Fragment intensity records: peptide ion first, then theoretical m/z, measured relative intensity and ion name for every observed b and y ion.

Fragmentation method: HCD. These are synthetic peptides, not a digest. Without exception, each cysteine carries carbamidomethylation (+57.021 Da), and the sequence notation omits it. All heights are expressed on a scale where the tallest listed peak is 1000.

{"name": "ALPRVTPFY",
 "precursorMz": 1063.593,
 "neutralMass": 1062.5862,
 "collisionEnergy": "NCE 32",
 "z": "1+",
 "mz": [329.150, 426.202, 438.282, 527.250, 537.351, 638.398, 879.472, 882.520],
 "rel": [275, 982, 1000, 612, 296, 535, 657, 525],
 "annotation": ["y2", "y3", "b4", "y4", "b5", "b6", "y7", "b8"]}

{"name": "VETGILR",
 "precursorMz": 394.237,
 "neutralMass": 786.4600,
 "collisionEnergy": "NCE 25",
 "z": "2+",
 "mz": [175.119, 229.118, 280.182, 288.203, 330.166, 401.287, 458.309, 559.356, 688.399],
 "rel": [41, 362, 25, 61, 23, 24, 154, 1000, 267],
 "annotation": ["y1", "b2", "y5++", "y2", "b3", "y3", "y4", "y5", "y6"]}

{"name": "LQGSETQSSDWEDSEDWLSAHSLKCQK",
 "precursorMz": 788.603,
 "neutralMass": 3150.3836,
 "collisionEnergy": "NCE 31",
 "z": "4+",
 "mz": [147.113, 242.150, 275.171, 299.171, 386.203, 435.202, 450.740, 515.246, 529.774, 563.297, 586.316, 616.294, 676.381, 679.356, 706.990, 736.869, 744.352, 763.413, 801.391, 831.384, 844.907, 900.472, 902.420, 966.941, 971.509, 1033.443, 1058.541, 1059.981, 1117.495, 1161.011, 1171.625, 1204.527, 1219.523, 1357.704],
 "rel": [63, 302, 23, 64, 27, 161, 14, 131, 100, 113, 87, 89, 54, 234, 28, 240, 193, 148, 162, 27, 398, 158, 1000, 562, 87, 350, 213, 260, 172, 89, 108, 159, 29, 68],
 "annotation": ["y1", "b2", "y2", "b3", "b4", "y3", "y7++", "b5", "y9++", "y4", "y10++", "b6", "y5", "y11++", "y17+++", "y12++", "b7", "y6", "y13++", "b8", "y14++", "y7", "y15++", "y16++", "y8", "b10", "y9", "y17++", "y18++", "y19++", "y10", "y20++", "b11", "y11"]}